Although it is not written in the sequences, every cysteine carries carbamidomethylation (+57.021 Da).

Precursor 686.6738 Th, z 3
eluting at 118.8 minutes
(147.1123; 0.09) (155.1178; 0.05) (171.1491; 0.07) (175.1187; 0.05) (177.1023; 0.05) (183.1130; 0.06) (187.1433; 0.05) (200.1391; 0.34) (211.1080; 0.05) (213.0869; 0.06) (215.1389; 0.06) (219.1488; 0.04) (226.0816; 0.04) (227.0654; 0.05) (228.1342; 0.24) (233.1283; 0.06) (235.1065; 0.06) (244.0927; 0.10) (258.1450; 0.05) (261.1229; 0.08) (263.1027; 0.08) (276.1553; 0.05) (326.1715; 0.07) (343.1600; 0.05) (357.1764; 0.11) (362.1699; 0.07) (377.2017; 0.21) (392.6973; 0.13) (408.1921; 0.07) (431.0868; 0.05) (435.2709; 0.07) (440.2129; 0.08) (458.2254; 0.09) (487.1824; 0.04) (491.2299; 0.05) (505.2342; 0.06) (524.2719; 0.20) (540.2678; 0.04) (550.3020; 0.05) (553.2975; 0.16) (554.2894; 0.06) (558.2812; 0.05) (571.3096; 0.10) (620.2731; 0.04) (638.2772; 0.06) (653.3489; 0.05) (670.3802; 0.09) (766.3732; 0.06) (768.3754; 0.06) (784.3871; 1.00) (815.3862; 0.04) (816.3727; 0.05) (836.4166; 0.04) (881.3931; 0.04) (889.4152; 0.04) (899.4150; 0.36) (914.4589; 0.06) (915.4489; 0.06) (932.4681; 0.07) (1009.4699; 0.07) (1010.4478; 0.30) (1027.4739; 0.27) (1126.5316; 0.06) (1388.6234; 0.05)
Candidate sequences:
* NLETLVDFVQDPYFTEK	very high
PTMs: none
Calculated mass: 2056.9993 Da
Precursor neutral mass: 2057.000 Da
Fragment matches:
147.1123	y1
187.1433	int(TL-CO)
200.1391	a2
211.1080	b2-NH3
213.0869	int(DP)
215.1389	int(TL)
228.1342	b2
233.1283	int(PY-CO)
235.1065	int(DF-CO)
244.0927	int(QD)
258.1450	y2-H2O
261.1229	int(PY)
263.1027	int(DF)
276.1553	y2
343.1600	int(VQD)
357.1764	b3
362.1699	int(VDF)
377.2017	y3
392.6973	y6++
408.1921	int(PYF)
440.2129	b4-H2O
458.2254	b4
505.2342	y8-H2O++
524.2719	y4
553.2975	b5-H2O
571.3096	b5
638.2772	int(PYFTE)
653.3489	b6-NH3
670.3802	b6
766.3732	y6-H2O
768.3754	b7-NH3
784.3871	y6
899.4150	y7
914.4589	b8-H2O
915.4489	b8-NH3
932.4681	b8
1009.4699	y8-H2O
1010.4478	y8-NH3
1027.4739	y8
1126.5316	y9
1388.6234	y11

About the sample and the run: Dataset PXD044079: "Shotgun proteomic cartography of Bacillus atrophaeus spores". Sample: Bacillus atrophaeus ATCC 9372. Recorded for this sample: strain: ATCC 9372; material: spores; extract: SDS-PAGE single band, trypsin digest. Enzymatic digestion was performed using trypsin. Spectrometer: Q Exactive HF.